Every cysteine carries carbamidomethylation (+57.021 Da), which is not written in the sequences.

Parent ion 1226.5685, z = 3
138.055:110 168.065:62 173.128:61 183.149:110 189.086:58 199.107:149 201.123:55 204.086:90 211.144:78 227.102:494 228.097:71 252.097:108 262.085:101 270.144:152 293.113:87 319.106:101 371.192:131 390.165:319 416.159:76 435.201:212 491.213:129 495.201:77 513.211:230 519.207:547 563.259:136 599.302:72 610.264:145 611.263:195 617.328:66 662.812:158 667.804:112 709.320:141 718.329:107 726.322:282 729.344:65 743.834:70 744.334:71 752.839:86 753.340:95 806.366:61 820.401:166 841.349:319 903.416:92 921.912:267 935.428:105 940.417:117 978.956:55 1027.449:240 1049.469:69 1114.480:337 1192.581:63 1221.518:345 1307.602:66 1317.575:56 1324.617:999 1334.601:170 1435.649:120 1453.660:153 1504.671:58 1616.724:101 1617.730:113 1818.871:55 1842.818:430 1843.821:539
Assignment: TCGPPPPIDNGDITSLSLPEYEPLSSVDYQCQK
Est. probability: 99%
Mods: only the fixed ones
Molecular formula: C159H245N39O57S2
Monoisotopic mass: 3676.6913 Da
Cleavages seen: 22 of 32
Source protein: BC026782 protein (Cfhr2, Q8R0I8)
Position in protein: 388-420
Order not fixed by the main ion series: T1-C2, P7-I8, G11-D12, S15-L18, P19-E20, P23-L24, C31-K33
Assigned peaks: y(11) at 1324.617; int PEYE at 519.207; y(15) iso1 at 1843.821; int PE at 227.102; y(15) at 1842.818; b(12) at 1221.518; y(9) at 1114.480; y(6) at 841.349; int PEY at 390.165; y(5) at 726.322; y(15)++ at 921.912; y(8) at 1027.449; b(5) at 513.211; y(3) at 435.201; b(13) at 1334.601; b(8) at 820.401; y(11)++ at 662.812; y(12) at 1453.660; int PE-CO at 199.107; b(6) at 610.264; y(4) at 563.259; b(14) at 1435.649; y(7) at 940.417; y(13) iso1 at 1617.730; int PI-CO at 183.149; y(12)-H2O++ at 718.329; b(9) at 935.428; b(3) at 319.106; b(2) at 262.085; y(13) at 1616.724; int EY at 293.113; int PI at 211.144; b(5)-H2O at 495.201; b(4) at 416.159; int PLSSVD at 599.302; b(10) at 1049.469; y(11)-NH3 at 1307.602; int PPPPID at 617.328; int PEYEPL at 729.344; int SL-CO at 173.128; b(15)-H2O at 1504.671; int TS at 189.086; b(13)-NH3 at 1317.575; int SL at 201.123

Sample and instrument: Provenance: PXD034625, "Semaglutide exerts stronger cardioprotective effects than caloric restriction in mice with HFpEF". Species: Mus musculus. Aged female mice were fed a high-fat diet with angiotensin II infusion to model HFpEF, then treated with semaglutide, vehicle or pair feeding, and compared with chow controls. Left ventricle and plasma proteomes were measured. Conditions of this sample: material: blood plasma. Digested with trypsin. For these spectra the fragmentation method was HCD.